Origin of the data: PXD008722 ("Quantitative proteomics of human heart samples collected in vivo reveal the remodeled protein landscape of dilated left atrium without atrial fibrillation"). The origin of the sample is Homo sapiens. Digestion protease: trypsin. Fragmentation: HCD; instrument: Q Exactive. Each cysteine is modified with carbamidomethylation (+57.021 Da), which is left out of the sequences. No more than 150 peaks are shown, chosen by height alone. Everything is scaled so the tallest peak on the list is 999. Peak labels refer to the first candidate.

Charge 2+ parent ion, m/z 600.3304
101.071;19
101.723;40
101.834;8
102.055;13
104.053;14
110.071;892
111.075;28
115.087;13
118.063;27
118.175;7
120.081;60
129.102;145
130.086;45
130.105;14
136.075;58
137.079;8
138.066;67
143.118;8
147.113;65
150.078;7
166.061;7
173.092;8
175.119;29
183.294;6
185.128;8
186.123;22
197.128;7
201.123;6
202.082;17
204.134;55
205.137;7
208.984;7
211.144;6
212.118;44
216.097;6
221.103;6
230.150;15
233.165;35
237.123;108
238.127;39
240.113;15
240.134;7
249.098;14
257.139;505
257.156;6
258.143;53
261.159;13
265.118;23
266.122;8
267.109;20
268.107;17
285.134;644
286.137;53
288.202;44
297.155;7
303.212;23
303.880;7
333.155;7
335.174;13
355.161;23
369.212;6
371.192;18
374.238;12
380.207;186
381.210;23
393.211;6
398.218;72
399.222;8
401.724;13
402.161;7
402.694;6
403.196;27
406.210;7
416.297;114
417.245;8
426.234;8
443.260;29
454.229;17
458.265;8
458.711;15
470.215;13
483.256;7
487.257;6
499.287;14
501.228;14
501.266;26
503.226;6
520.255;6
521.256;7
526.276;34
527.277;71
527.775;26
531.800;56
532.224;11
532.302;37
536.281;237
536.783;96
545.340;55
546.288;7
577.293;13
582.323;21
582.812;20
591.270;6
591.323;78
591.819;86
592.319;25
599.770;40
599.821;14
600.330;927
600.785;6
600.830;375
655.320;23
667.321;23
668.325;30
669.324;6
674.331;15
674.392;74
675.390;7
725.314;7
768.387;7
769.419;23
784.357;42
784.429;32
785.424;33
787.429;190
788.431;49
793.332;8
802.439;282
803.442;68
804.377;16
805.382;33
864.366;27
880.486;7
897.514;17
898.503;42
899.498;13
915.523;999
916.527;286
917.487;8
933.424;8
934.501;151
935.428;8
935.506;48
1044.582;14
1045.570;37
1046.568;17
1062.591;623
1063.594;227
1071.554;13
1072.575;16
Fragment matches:
mz,ion
147.113,y1 +K
303.212,y2 +R
416.297,y3 +L
545.340,y4 +E
802.439,y6 +QE
401.724,y6(2+)
915.523,y7 +L
458.265,y7(2+)
1062.591,y8 +F
531.800,y8(2+)
285.134,b2 +HF
398.218,b3 +L
526.276,b4 +Q
655.320,b5 +E
784.357,b6 +E
527.277,b8(2+) +LR
129.102,y1-H2O
130.086,y1-NH3
784.429,y6-H2O
393.211,y6-NH3(2+)
897.514,y7-H2O
898.503,y7-NH3
1044.582,y8-H2O
1045.570,y8-NH3
380.207,b3-H2O
257.139,a2
591.323,precursor-H2O(2+)
591.819,precursor-NH3(2+)
600.330,precursor(2+)
233.165,int(FL-CO)
261.159,int(FL)
371.192,int(LQE)
101.071,Q immonium
102.055,E immonium
110.071,H immonium
120.081,F immonium
111.075,H immonium 13C
130.105,y1-H2O 13C
258.143,a2 13C
286.137,b2 13C
381.210,b3-H2O 13C
399.222,b3 13C
527.775,b8(2+) 13C
532.302,y8(2+) 13C
592.319,precursor-NH3(2+) 13C
600.830,precursor(2+) 13C
803.442,y6 13C
916.527,y7 13C
1046.568,y8-NH3 13C
1063.594,y8 13C
Rank 1: HFLQEELRK
Confidence: 99%
Lower-ranked matches: n/a
Modified residues: none
Elemental formula: C54H86N16O15
Calculated monoisotopic mass: 1198.6459 Da
Intensity explained: 76%
Bond coverage: 8 of 8
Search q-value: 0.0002
Protein: GRAM domain-containing protein 4 (GRAMD4, Q6IC98)
Neutral mass: 1198.646 Da